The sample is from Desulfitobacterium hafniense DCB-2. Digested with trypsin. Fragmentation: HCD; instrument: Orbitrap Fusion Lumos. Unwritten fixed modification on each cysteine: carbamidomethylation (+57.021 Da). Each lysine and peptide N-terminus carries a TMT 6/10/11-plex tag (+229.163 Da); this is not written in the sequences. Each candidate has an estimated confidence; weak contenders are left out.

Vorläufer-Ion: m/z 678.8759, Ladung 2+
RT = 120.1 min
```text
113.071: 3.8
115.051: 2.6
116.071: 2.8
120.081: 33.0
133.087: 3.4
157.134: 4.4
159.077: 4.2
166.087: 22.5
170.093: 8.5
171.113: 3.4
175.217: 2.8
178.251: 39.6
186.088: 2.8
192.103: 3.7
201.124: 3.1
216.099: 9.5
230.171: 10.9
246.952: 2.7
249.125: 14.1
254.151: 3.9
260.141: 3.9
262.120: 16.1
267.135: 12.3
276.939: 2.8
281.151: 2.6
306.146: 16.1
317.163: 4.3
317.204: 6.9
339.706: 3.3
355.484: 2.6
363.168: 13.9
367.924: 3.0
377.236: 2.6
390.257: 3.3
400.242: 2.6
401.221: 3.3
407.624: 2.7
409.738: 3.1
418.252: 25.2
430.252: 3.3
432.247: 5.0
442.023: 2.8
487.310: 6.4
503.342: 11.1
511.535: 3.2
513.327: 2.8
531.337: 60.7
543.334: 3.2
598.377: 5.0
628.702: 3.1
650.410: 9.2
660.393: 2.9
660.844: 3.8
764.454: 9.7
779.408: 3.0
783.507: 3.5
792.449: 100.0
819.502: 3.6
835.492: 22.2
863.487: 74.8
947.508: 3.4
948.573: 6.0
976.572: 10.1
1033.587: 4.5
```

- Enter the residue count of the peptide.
  11 residues long.

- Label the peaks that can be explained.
  y1 166.087
y2 267.135
b1 317.204
b2 418.252
b3 531.337
b5 792.449
b6 863.487
b7 976.572
b8 1033.587
y2-H2O 249.125
y3-H2O 306.146
y4-H2O 363.168
b2-H2O 400.242
b3-H2O 513.327
b4-H2O 660.393
a2 390.257
a3 503.342
a5 764.454
a6 835.492
a7 948.573
internal-GG 115.051
internal-GT 159.077
internal-IG 171.113
internal-NA 186.088
internal-GGT 216.099
internal-FN 262.120
immonium F 120.081
intact tag 230.171

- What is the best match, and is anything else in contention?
  #1 STLFNAIGGTF	0.99

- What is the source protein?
  ABC transporter related (Dhaf_1945, B8FR70), residues 46 to 56.

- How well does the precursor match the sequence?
  By calculation the m/z is 678.8717, which means an error of +6.2 ppm.

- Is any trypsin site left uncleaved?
  Missed cleavages: none.